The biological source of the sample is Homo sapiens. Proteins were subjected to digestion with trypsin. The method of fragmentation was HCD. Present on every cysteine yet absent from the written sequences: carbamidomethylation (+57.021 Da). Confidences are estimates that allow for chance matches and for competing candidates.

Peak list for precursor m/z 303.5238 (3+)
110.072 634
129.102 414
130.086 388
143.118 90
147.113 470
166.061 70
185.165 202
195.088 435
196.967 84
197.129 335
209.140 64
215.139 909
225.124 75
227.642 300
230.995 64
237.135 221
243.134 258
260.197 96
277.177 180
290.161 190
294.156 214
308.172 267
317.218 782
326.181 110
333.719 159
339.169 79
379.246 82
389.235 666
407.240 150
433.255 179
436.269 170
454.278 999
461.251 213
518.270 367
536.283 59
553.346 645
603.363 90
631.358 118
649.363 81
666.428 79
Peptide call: IQ[+0.9840]LVHGLK
Confidence: 99%
Alternatives: -
Modified residues: deamidation on Q2
Calculated monoisotopic mass: 907.5491 Da
Precursor error: +0.5 ppm
Intensity explained: 74%
Residues whose order the peaks leave open: I1-Q2
Peak assignments: Imm-H (110.072), y1-H2O (129.102), y1-NH3 (130.086), y1 (147.113), HG internal (195.088), VH-CO internal (209.140), a2 (215.139), b2-H2O (225.124), y4^2 (227.642), VH internal (237.135), b2 (243.134), y2 (260.197), y5^2 (277.177), VHG internal (294.156), HGL internal (308.172), y3 (317.218), y6^2 (333.719), LVHG internal (407.240), y4-H2O (436.269), y4 (454.278), y5 (553.346), b6-H2O (631.358), b6 (649.363), y6 (666.428)